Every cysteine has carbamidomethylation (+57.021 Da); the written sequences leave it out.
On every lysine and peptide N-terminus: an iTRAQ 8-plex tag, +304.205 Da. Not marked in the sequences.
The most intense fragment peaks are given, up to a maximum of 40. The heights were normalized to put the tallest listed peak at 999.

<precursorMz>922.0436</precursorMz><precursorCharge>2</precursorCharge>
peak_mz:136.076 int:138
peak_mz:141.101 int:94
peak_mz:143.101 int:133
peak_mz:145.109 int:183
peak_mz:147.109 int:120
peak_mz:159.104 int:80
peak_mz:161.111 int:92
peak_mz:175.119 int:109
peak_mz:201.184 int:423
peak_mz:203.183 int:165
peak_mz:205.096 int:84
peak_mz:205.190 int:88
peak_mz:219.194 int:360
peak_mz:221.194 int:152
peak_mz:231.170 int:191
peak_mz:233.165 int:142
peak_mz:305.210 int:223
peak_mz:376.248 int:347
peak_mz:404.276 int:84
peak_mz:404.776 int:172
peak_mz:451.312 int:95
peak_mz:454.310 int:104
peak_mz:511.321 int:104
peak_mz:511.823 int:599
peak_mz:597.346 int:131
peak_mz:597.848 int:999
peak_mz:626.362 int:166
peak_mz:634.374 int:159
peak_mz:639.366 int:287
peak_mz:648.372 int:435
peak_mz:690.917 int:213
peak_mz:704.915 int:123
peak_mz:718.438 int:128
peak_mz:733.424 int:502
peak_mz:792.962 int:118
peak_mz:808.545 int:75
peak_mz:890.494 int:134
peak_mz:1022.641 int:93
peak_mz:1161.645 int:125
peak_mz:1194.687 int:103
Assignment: AKVN(deam)GDTLGFLV
Estimated confidence: confident
Runners-up: n/a
PTMs: deamidation on N4
Calculated monoisotopic mass: 1842.0712 Da
Bonds covered: 8 of 11
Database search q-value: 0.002
Fragment matches: [(231.17, "y(2)"), (305.21, "whole tag"), (376.25, "b(1)"), (597.85, "b(6)++"), (639.37, "b(7)-H2O++"), (648.37, "b(7)++"), (704.92, "b(8)++"), (733.42, "b(9)++"), (808.55, "b(2)"), (1022.64, "b(4)"), (1194.69, "b(6)")]

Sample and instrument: Origin (species): Phaeodactylum tricornutum. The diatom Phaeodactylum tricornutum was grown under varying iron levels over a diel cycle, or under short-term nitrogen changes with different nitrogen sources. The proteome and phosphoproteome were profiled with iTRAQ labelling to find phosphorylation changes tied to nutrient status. Sample details: material: cells. Proteolysis was carried out with trypsin. The data come from LTQ Orbitrap Velos.